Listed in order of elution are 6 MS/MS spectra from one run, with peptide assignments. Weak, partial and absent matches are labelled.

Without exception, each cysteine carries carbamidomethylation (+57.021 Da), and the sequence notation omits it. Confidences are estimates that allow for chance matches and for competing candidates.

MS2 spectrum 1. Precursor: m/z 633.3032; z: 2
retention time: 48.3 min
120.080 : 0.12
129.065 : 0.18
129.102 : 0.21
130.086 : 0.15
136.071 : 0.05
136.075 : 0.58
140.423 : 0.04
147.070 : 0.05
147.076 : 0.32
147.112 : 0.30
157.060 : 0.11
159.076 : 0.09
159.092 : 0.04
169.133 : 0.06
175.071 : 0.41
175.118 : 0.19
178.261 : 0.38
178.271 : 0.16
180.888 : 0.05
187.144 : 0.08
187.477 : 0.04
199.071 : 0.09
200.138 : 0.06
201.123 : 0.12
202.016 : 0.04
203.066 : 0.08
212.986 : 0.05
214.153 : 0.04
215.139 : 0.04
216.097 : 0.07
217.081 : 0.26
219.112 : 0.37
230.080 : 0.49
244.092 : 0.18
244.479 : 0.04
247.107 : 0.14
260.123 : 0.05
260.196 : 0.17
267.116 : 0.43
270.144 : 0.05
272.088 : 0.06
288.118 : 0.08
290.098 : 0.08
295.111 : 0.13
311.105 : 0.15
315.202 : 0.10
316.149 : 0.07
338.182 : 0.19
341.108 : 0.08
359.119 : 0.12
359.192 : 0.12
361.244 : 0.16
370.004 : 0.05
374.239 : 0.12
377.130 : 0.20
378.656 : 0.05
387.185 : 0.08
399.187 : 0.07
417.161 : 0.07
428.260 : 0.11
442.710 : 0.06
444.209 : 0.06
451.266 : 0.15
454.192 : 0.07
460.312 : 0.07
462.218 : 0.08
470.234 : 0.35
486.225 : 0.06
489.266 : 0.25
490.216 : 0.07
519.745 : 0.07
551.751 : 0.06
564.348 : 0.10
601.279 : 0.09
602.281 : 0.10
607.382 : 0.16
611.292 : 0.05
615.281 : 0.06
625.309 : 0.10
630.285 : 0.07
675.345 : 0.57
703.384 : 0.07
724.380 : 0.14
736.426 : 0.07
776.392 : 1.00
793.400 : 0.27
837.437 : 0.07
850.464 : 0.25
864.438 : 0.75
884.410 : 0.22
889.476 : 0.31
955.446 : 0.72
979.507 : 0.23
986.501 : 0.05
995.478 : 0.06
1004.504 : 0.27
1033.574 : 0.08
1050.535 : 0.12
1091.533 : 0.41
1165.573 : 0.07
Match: SSSDLTWDNLK
Match confidence: 99%
Other contenders: n/a
Annotation: 129.102 = y1-H2O; 130.086 = y1-NH3; 147.076 = a2; 147.112 = y1; 157.060 = b2-H2O; 159.092 = immonium W; 175.071 = b2; 244.092 = b3-H2O; 260.196 = y2; 272.088 = internal-SSD-H2O; 290.098 = internal-SSD; 316.149 = internal-SDL; 359.119 = b4-H2O; 374.239 = y3; 377.130 = b4; 462.218 = a5; 489.266 = y4; 490.216 = b5; 675.345 = y5; 776.392 = y6; 889.476 = y7; 986.501 = y8-H2O; 1004.504 = y8; 1091.533 = y9
Probable second peptide in the scan: YM[Oxidation]ACCLLYR [z=2] - 175.118 = y1; 311.105 = b2; 338.182 = y2; 451.266 = y3; 564.348 = y4; 724.380 = y5; 884.410 = y6; 955.446 = y7

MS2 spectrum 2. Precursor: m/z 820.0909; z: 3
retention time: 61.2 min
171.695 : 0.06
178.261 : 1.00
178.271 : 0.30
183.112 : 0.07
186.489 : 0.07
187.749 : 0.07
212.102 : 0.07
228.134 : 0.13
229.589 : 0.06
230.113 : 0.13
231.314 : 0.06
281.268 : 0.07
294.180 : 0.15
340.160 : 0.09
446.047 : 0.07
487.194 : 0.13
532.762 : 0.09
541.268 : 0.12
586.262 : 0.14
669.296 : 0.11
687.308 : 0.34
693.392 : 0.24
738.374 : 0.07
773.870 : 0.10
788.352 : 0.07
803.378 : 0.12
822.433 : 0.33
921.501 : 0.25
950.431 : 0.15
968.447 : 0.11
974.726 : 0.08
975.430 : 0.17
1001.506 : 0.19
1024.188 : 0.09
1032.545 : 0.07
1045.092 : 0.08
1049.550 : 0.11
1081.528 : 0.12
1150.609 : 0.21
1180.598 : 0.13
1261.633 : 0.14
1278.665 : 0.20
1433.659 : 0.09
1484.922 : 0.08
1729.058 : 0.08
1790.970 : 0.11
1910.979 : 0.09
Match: GYHEVTPPSLVQTQVEGGATLFK
Match confidence: 99%
Other contenders: n/a
Annotation: 212.102 = internal-QT-H2O; 228.134 = internal-VQ; 230.113 = internal-QT; 294.180 = y2; 487.194 = b4; 541.268 = b10^2; 586.262 = b5; 669.296 = b6-H2O; 687.308 = b6; 693.392 = y7; 822.433 = y8; 921.501 = y9; 950.431 = b9-H2O; 968.447 = b9; 1081.528 = b10; 1150.609 = y11; 1180.598 = b11; 1261.633 = y12-NH3; 1278.665 = y12

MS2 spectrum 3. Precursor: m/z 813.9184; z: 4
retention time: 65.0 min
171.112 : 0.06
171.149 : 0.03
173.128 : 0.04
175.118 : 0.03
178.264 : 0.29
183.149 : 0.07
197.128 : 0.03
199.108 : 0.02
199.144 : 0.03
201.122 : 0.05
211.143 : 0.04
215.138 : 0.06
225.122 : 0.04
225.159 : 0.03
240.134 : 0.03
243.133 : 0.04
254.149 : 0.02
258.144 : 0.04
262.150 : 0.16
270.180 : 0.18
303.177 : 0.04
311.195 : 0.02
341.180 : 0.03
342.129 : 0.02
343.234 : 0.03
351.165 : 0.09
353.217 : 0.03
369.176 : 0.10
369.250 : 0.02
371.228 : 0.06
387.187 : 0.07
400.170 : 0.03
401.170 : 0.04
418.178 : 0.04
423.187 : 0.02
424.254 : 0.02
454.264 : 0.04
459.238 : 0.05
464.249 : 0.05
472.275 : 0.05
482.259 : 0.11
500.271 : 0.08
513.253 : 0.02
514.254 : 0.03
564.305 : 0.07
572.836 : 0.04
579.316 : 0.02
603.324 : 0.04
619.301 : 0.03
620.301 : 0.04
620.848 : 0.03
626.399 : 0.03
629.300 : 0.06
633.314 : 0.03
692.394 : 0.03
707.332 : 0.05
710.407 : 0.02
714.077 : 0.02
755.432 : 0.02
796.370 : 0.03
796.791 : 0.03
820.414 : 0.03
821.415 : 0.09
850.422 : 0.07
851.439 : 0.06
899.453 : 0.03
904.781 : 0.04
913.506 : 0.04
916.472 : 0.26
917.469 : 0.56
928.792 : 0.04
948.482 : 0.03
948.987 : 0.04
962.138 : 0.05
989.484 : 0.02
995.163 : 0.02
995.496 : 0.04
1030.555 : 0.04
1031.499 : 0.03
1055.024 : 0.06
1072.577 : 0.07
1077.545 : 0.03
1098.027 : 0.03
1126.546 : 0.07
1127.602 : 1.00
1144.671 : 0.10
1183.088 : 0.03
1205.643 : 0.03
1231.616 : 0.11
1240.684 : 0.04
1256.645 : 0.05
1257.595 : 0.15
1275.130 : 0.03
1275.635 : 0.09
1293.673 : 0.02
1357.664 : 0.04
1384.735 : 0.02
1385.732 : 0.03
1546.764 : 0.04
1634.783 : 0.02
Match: GIVVTAYSPLGSPDRPWAKPEDPSLLEDSR
Match confidence: 99%
Other contenders: n/a
Annotation: 171.112 = b2; 175.118 = y1; 262.150 = y2; 270.180 = b3; 342.129 = internal-PED; 369.250 = b4; 423.187 = internal-TAYS; 619.301 = y5; 620.301 = y11-H2O^2; 629.300 = y11^2; 821.415 = y22^3; 850.422 = y23^3; 904.781 = y24^3; 916.472 = y8; 948.482 = y16^2; 948.987 = y16^2+i; 962.138 = y26^3; 995.163 = y27^3; 995.496 = y27^3+i; 1031.499 = y9; 1098.027 = y19^2; 1126.546 = y20^2; 1127.602 = b12-H2O; 1183.088 = y21^2; 1231.616 = y22^2; 1257.595 = y11; 1275.130 = y23^2
Probable second peptide in the scan: TVGIDDLTGEPLIQR [z=2] - 201.122 = b2; 258.144 = b3; 303.177 = y2; 371.228 = b4; 626.399 = y5; 913.506 = y8; 1256.645 = y11

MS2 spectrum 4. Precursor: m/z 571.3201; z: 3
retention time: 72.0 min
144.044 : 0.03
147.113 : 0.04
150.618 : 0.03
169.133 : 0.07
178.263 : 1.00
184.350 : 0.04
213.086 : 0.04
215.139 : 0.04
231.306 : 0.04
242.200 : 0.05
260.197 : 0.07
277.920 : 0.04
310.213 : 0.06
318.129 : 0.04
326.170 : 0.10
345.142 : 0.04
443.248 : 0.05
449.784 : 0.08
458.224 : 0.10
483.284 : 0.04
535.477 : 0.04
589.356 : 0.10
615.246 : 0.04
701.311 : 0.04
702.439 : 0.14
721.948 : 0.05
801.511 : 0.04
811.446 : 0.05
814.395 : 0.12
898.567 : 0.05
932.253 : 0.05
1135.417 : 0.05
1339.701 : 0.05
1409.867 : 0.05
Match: [Acetyl]-SSSGKPDLPVLLTDLK
Match confidence: 90%
Other contenders: n/a
Annotation: 147.113 = y1; 260.197 = y2; 310.213 = internal-LPV; 326.170 = internal-PDL; 443.248 = internal-LLTD; 449.784 = y8^2; 589.356 = y5; 701.311 = b7; 702.439 = y6; 801.511 = y7; 814.395 = b8; 898.567 = y8

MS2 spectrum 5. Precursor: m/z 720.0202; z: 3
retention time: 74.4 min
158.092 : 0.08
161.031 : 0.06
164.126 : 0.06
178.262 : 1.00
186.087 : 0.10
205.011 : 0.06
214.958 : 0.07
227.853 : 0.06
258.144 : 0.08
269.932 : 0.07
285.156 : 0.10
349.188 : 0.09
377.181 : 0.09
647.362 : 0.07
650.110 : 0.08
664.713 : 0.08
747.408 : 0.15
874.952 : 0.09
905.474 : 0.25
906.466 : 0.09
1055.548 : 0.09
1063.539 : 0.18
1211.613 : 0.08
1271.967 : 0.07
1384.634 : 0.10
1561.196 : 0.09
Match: NAVTQFISSM[Oxidation]SASADVLAMAK
Match confidence: 90%
Other contenders: n/a
Annotation: 158.092 = a2; 186.087 = b2; 285.156 = b3; 349.188 = y3; 377.181 = internal-TQF; 747.408 = y7; 905.474 = y9; 1063.539 = y11; 1384.634 = y14

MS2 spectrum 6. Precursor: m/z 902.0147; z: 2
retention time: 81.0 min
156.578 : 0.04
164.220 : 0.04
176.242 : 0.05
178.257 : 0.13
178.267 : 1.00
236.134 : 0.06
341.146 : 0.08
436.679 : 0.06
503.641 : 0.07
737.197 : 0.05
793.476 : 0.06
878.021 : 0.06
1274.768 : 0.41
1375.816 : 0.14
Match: VAEQTPLSALYVASLIK
Match confidence: 60%
Other contenders: n/a
Annotation: 793.476 = y7; 1274.768 = y12; 1375.816 = y13

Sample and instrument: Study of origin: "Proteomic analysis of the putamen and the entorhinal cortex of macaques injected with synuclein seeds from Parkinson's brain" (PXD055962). Recorded for this sample: organism: Papio (baboon). The digesting enzyme was trypsin. Mass spectrometer: Orbitrap Fusion Lumos. Fragmentation method: HCD.